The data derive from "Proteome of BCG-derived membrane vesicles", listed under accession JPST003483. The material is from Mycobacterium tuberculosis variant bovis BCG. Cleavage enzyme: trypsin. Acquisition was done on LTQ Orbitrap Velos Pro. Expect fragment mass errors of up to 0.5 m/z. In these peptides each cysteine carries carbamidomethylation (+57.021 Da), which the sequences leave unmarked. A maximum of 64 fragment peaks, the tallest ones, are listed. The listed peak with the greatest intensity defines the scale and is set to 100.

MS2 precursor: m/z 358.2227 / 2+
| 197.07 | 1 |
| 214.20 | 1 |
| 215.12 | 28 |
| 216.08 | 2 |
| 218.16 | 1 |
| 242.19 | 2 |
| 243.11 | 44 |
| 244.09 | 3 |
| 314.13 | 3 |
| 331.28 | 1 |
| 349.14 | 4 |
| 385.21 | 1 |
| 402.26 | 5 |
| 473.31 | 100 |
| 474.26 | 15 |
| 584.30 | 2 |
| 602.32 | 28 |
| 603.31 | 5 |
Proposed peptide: IEAALAK - 99%
Modifications: none | Molecular formula: C32H58N8O10 | Share of listed intensity explained: 95% | Bond coverage: 4 of 6 | Source protein: Probable acyl-CoA dehydrogenase FadE10 (fadE10, P9WQF7) | Measured neutral mass: 714.431 Da | Residues the ladder does not order: A4-L5, A6-K7
Annotated peaks: {"y5+": 473.31, "b2+": 243.11, "a2+": 215.12, "y6+": 602.32, "y5+ iso1": 474.26, "y4+": 402.26, "y6+ iso1": 603.31, "precursor-H2O++": 349.14, "b3+": 314.13, "y2+": 218.16}